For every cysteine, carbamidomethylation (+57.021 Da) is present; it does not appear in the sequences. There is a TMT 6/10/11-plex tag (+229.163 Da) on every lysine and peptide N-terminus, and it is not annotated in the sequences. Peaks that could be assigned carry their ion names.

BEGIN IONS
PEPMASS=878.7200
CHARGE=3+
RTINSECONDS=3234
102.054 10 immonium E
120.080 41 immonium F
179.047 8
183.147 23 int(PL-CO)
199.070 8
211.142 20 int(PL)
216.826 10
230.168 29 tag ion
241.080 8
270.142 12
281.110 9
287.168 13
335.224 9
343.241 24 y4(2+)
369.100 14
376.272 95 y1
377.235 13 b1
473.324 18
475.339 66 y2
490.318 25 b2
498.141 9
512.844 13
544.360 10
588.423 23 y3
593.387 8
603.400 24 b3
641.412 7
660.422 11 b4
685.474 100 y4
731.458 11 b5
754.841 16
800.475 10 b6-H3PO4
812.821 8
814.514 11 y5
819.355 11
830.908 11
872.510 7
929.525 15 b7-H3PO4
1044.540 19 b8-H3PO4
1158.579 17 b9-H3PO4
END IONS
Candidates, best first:
1. FILGAS[Phospho]EDNS[Phospho]S[Phospho]DDEPLVK, 98%
Modified residues: phosphorylation on S6, phosphorylation on S10 and phosphorylation on S11
Chemical formula: C99[13C]8H173N22[15N]2O46P3
Taxon: Danio rerio
Neutral mass: 2633.138 Da
Order not shown by the fragments: S6-D13

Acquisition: The sample was sourced from Danio rerio. Conditions of this sample: material: liver; extract: IMAC phosphopeptide enrichment; tmt mix: wild type and elovl6 knockout livers. Cleavage enzyme: trypsin. Instrument: Q Exactive Plus; fragmentation: HCD.